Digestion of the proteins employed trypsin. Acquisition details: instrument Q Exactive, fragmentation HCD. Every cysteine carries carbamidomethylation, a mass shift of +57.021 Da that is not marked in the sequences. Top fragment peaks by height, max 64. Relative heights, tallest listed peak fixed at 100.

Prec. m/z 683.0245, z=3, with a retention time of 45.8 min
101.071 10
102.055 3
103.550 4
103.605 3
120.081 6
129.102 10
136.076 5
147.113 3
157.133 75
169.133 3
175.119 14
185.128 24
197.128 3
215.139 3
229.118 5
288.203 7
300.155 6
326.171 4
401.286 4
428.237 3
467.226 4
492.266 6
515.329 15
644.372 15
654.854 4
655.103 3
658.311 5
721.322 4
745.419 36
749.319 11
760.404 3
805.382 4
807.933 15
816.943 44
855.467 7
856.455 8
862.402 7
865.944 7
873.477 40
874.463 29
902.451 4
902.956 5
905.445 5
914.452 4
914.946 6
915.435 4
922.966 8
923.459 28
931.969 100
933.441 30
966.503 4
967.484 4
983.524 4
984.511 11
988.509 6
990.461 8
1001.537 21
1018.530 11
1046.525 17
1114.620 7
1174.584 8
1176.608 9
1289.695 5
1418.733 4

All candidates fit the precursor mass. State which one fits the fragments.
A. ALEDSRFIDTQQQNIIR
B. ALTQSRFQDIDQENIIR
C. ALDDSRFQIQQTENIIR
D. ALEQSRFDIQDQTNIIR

Candidate C. The counts of b and y ions that match are 7 for A, 8 for B, 21 for C and 7 for D.

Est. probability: 99%
Labelled peaks: 101.071 imm Q, 102.055 imm E, 120.081 imm F, 157.133 a_2+, 175.119 y_1+, 185.128 b_2+, 229.118 internal LD, 288.203 y_2+, 300.155 b_3+, 401.286 y_3+, 428.237 y_7-H2O++, 467.226 b_8++, 492.266 y_8-H2O++, 515.329 y_4+, 644.372 y_5+, 658.311 b_6+, 745.419 y_6+, 805.382 b_7+, 807.933 y_13-H2O++, 816.943 y_13++, 855.467 y_7-H2O+, 856.455 y_7-NH3+, 865.944 y_14-NH3++, 873.477 y_7+, 874.463 y_14++, 905.445 a_8+, 915.435 b_8-H2O+, 922.966 y_15-H2O++, 923.459 y_15-NH3++, 931.969 y_15++, 933.441 b_8+, 983.524 y_8-H2O+, 984.511 y_8-NH3+, 988.509 y_16++, 1001.537 y_8+, 1018.530 a_9+, 1046.525 b_9+, 1114.620 y_9+, 1174.584 b_10+